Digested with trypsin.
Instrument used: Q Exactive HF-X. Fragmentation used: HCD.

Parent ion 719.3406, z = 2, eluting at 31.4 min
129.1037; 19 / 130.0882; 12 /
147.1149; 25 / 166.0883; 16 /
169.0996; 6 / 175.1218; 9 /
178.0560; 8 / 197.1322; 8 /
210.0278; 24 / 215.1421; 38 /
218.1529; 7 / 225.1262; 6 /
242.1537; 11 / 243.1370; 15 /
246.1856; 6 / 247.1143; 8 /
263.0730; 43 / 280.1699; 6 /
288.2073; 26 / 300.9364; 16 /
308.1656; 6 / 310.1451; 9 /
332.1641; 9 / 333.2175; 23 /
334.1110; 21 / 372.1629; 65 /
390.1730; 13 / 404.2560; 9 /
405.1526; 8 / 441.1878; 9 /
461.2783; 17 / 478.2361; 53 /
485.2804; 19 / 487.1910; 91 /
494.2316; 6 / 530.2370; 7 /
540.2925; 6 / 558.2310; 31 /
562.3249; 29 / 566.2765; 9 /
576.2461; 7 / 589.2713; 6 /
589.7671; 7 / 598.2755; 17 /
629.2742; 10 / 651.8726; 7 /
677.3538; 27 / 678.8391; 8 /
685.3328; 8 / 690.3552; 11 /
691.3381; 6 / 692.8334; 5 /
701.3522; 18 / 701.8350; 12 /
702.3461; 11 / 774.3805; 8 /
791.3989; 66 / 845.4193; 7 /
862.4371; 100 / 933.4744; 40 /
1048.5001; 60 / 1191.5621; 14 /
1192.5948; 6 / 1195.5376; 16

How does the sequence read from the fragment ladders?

The neutral mass calculated from the precursor m/z 719.3406 and charge 2+ is 1436.667 Da.

Reading from the C-terminal end, the y series starts at water plus a proton (19.018):
y1 147.1149: +128.0971 = K
y2 246.1856: +99.0707 = V
y3 333.2175: +87.0319 = S
y4 404.2560: +71.0385 = A
y5 461.2783: +57.0223 = G
y6 562.3249: +101.0466 = T
y7 677.3538: +115.0289 = D
y8 791.3989: +114.0451 = N
y9 862.4371: +71.0382 = A
y10 933.4744: +71.0373 = A
y11 1048.5001: +115.0257 = D
y12 1195.5376: +147.0375 = M(+15.99)
From the last y ion to the whole peptide (MH+): 242.14 = perhaps E + L/I, or K + N (order unknown)

b ladder as read from the N-terminus, with a proton (1.007) as the base:
b2 243.1370: +242.1297 = perhaps E + L/I, or K + N (order unknown)
b3 390.1730: +147.0360 = M(+15.99)
b ion 576.2461: +186.0731 = perhaps W, or A + D, or E + G (order unknown)

Together the steps give <242.1297>M(ox)DAANDTGASVK, with each open stretch written as its mass.

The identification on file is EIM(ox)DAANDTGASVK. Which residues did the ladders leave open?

242.1297: EI, 242.127 by calculation
The peptide's calculated mass is 1436.645 Da.

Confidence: almost certain
Fragment annotation: y1-H2O 129.1037 | y1-NH3 130.0882 | y1 147.1149 | a2 215.1421 | b2-H2O 225.1262 | b2 243.1370 | y2 246.1856 | int M(ox)D 263.0730 | y3 333.2175 | int M(ox)DA 334.1110 | b3-H2O 372.1629 | b3 390.1730 | y4 404.2560 | y5 461.2783 | b4-H2O 487.1910 | b5-H2O 558.2310 | y6 562.3249 | y12-CH4SO(2+) 566.2765 | b5 576.2461 | y12-H2O(2+) 589.2713 | y12-NH3(2+) 589.7671 | y12(2+) 598.2755 | b6-H2O 629.2742 | y7 677.3538 | y8-NH3 774.3805 | y8 791.3989 | y9-NH3 845.4193 | y9 862.4371 | y10 933.4744 | y11 1048.5001 | y12 1195.5376